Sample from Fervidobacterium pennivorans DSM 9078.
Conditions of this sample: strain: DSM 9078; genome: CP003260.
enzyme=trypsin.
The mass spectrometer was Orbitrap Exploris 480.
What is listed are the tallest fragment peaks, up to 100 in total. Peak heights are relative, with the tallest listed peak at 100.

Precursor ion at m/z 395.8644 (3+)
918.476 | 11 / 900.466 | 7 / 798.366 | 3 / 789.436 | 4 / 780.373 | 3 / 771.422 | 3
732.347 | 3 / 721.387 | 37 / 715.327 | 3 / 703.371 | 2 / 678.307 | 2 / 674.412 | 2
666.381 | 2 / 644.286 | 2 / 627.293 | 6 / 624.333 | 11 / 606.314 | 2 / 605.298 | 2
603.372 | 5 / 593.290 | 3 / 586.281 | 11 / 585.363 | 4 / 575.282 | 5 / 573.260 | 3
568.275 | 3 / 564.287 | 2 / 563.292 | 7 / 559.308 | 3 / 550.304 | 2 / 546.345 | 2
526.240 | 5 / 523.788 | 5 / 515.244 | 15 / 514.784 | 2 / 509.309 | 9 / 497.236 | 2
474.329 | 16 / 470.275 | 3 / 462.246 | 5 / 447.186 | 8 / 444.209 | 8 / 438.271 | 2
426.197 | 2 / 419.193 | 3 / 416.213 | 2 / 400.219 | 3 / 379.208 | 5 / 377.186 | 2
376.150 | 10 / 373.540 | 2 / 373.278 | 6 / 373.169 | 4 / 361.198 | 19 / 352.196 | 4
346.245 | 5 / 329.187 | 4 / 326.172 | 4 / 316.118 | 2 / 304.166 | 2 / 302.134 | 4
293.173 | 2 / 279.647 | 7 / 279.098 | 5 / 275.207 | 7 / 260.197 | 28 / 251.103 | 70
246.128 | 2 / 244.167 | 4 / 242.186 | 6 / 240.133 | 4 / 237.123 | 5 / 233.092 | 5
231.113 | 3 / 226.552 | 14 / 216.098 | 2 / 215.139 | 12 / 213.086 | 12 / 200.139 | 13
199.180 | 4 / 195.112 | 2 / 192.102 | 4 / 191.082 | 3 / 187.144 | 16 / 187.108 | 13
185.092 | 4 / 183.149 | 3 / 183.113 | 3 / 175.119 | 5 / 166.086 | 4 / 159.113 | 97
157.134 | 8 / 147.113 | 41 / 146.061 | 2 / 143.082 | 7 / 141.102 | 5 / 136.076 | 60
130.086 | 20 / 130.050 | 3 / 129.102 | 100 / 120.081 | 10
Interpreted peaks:
mz,ion
129.102,y(1)-18
130.086,y(1)-17
136.076,imm Y
147.113,y(1)
159.113,a(2)
187.108,b(2)
275.207,y(2)
302.134,b(3)
346.245,y(3)
352.196,y(6)-18^2
361.198,y(6)^2
376.150,internal DYP
447.186,b(4)-18
509.309,y(4)
575.282,internal PDYAK
593.290,parent^2
624.333,y(5)
703.371,y(6)-18
721.387,y(6)
Peptide call: SVDYPDYAKK
Estimated confidence: 0.99
Share of listed intensity explained: 49%
Cleavages seen: 8 of 9
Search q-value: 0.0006
Protein match: Ribose 5-phosphate isomerase B (Ferpe_0994, H9UC60)
Neutral mass: 1184.571 Da
Order not shown by the fragments: S1-V2